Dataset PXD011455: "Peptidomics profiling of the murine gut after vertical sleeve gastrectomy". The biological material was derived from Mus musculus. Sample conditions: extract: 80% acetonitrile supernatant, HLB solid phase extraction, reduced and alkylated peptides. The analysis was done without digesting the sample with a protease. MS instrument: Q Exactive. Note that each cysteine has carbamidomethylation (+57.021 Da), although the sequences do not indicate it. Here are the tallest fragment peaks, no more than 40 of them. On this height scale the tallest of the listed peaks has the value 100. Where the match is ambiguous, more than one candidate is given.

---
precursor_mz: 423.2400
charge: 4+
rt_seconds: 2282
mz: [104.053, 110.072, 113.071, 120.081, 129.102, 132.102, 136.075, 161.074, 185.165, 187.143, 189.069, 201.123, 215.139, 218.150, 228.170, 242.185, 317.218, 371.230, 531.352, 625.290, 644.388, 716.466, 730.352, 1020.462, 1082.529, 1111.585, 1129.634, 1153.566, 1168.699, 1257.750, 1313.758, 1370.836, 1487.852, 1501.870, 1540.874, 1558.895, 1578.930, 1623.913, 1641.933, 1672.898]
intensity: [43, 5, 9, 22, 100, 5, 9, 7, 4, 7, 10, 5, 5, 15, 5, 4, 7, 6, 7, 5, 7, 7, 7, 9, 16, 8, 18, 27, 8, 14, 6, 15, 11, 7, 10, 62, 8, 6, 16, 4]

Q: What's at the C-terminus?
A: A = alanine.

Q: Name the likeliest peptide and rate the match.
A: MGMLKGENLGKTIVKA
Confidence in the match: near certain, 99%

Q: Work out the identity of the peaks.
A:
M immonium: 104.053
a2: 161.074
b2: 189.069
y2-NH3: 201.123
y2: 218.150
y3: 317.218
y5: 531.352
y7: 716.466
y12: 1257.750
y13: 1370.836
y14: 1501.870
y15-H2O: 1540.874
y15: 1558.895